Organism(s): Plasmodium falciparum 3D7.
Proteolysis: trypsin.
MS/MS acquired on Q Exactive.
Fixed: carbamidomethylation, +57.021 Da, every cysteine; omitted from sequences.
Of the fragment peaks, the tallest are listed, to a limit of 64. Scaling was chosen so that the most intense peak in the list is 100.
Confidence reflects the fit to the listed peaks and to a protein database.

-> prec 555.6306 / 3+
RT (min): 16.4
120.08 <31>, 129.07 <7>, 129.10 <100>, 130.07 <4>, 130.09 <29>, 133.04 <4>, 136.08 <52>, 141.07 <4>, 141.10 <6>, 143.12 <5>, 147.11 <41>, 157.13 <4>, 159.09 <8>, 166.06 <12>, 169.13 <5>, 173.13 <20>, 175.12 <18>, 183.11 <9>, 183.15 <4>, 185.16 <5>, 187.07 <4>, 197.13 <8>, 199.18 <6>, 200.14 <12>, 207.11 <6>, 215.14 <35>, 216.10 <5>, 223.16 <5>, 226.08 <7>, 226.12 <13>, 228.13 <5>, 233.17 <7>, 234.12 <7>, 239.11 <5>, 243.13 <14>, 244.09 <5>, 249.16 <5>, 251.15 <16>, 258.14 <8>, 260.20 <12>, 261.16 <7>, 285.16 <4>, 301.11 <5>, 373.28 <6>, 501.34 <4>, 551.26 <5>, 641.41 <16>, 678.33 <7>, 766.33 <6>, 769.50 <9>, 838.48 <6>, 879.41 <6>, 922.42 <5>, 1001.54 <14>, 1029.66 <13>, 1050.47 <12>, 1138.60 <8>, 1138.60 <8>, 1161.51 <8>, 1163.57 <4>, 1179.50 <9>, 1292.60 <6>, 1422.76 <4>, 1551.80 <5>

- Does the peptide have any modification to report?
  No, nothing to report.

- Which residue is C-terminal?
  It is lysine (K).

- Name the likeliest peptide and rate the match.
  IENGLHYEAHQLIK
Confidence: 0.99
Next best: none

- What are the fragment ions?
  y1 (147.11) | y2 (260.20) | y3 (373.28) | y4 (501.34) | y7 (838.48) | y8 (1001.54) | y9 (1138.60) | y13 (1551.80) | b2 (243.13) | b11 (1292.60) | y1-H2O (129.10) | y1-NH3 (130.09) | a2 (215.14) | NGL internal (285.16) | ENG internal (301.11) | imm Y (136.08)

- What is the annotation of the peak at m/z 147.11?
  Identity of m/z 147.11: y1 - the last residue (K), charge 1+.

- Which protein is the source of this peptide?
  Uncharacterized protein (PF3D7_1438600, Q8IL82), residues 16 to 29.

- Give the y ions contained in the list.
  y1, y2, y3, y4, y7, y8, y9 and y13.

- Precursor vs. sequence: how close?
  We calculate m/z 555.6300, so the error is +1.1 ppm.